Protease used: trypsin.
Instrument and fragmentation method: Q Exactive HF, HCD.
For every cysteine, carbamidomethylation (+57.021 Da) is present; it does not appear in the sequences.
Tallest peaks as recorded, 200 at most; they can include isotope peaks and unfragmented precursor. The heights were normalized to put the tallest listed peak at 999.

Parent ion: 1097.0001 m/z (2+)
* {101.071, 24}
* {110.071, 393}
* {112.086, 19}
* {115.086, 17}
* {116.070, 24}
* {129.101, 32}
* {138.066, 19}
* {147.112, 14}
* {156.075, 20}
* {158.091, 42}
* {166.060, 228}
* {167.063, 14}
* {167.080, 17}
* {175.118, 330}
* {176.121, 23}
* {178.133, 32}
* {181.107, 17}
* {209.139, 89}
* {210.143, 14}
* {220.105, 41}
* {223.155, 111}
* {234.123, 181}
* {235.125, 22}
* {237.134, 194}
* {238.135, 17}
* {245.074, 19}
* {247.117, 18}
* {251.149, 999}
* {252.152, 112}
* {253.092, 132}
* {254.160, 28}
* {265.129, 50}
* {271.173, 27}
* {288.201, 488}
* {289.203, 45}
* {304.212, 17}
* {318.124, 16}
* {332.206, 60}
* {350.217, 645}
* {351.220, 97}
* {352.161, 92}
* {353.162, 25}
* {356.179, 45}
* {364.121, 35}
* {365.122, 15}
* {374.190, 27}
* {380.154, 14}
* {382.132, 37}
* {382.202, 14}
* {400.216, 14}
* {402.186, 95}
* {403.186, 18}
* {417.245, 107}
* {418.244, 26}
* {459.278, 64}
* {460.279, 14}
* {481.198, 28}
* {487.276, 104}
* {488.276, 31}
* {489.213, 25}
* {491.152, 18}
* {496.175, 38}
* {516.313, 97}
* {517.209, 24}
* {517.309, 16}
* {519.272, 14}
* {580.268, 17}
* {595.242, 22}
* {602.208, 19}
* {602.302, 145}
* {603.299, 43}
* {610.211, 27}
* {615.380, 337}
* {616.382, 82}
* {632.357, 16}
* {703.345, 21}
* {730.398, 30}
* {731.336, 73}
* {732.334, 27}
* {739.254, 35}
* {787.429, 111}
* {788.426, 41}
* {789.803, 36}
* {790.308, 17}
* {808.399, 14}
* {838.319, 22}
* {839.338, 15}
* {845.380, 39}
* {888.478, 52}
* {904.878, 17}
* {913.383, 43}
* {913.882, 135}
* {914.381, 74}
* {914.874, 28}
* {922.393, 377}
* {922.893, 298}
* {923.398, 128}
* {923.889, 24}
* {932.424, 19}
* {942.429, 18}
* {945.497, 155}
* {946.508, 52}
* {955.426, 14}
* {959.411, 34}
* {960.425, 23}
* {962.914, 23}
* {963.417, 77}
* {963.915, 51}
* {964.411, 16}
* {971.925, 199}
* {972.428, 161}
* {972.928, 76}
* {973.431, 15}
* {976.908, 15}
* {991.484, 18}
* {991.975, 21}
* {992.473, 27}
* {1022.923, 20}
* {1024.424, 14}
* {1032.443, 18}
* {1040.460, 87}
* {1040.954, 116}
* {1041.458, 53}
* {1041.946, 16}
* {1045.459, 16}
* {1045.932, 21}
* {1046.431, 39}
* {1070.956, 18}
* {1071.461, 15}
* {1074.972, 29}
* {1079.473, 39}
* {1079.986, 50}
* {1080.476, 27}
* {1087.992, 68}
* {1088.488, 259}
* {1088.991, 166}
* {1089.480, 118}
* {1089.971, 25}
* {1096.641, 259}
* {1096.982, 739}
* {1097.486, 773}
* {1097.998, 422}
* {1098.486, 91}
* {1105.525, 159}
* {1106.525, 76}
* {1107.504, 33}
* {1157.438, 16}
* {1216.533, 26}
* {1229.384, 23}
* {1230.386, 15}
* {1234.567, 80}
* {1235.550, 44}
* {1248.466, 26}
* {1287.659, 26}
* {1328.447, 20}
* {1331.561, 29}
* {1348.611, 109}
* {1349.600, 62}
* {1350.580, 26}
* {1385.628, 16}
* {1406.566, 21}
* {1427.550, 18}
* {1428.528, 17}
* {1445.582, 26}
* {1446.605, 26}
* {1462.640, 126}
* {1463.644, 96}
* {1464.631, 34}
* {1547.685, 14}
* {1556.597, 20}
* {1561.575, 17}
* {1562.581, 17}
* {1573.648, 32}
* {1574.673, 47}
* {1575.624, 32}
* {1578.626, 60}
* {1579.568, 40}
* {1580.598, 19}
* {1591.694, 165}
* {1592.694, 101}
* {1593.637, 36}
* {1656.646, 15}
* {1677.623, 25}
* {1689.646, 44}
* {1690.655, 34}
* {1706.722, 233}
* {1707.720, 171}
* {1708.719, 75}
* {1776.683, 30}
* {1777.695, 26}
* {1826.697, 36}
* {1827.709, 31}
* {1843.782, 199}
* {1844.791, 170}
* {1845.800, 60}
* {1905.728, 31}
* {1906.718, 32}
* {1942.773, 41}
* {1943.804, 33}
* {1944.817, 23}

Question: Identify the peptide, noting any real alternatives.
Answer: LHVHDENNECGTGDVVEIR
Probability: 99%
Close rivals: none close

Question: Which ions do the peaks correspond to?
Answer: 251.149 [b2], 350.217 [b3], 288.201 [y2], 110.071 [immonium H], 922.393 [y16++], 615.380 [y5], 175.118 [y1], 922.893 [y16++ isotope], 1706.722 [y15], 1843.782 [y16], 971.925 [y17++], 237.134 [internal HV], 1707.720 [y15 isotope], 1844.791 [y16 isotope], 1591.694 [y14], 972.428 [y17++ isotope], 1105.525 [y10], 945.497 [y9], 602.302 [b5], 913.882 [y16-NH3++], 253.092 [internal HD], 923.398 [y16++ 2nd isotope], 1462.640 [y13], 1040.954 [y18++ isotope], 252.152 [b2 isotope], 223.155 [a2], 787.429 [y7], 1348.611 [y12], 417.245 [y3], 487.276 [b4], 1592.694 [y14 isotope], 351.220 [b3 isotope], 516.313 [y4], 1463.644 [y13 isotope], 352.161 [internal VHD], 209.139 [internal HV-CO], 1040.460 [y18++], 616.382 [y5 isotope], 1234.567 [y11], 963.417 [y17-NH3++], 972.928 [y17++ 2nd isotope], 1106.525 [y10 isotope], 1708.719 [y15 2nd isotope], 914.381 [y16-NH3++ isotope], 731.336 [b6], 1087.992 [precursor-H2O++], 459.278 [a4], 1845.800 [y16 2nd isotope], 1578.626 [b14], 332.206 [b3-H2O], 1041.458 [y18++ 2nd isotope], 888.478 [y8], 946.508 [y9 isotope], 963.915 [y17-NH3++ isotope], 1574.673 [y14-NH3], 289.203 [y2 isotope], 913.383 [y16-H2O++], 158.091 [y1-NH3], 788.426 [y7 isotope], 845.380 [b7], 496.175 [internal HDEN], 382.132 [internal HDE], 789.803 [b14++], 364.121 [internal HDE-H2O], 488.276 [b4 isotope], 730.398 [y6], 732.334 [b6 isotope], 271.173 [y2-NH3], 374.190 [internal HVH], 1445.582 [b13-H2O], 418.244 [y3 isotope], 353.162 [internal VHD isotope], 962.914 [y17-H2O++], 176.121 [y1 isotope], 703.345 [a6], 1406.566 [b12], 112.086 [immonium R-NH3], 245.074 [internal DE], 238.135 [internal HV isotope], 1561.575 [b14-NH3], 790.308 [b14++ isotope], 1562.581 [b14-NH3 isotope], 964.411 [y17-NH3++ 2nd isotope], 839.338 [b15++], 365.122 [internal HDE-H2O isotope], 973.431 [y17++ 3rd isotope], 460.279 [a4 isotope], 400.216 [y3-NH3], 210.143 [internal HV-CO isotope]

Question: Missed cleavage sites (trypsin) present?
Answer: No.

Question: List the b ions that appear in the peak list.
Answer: b2, b3, b4, b5, b6, b7, b12, b14 and b15.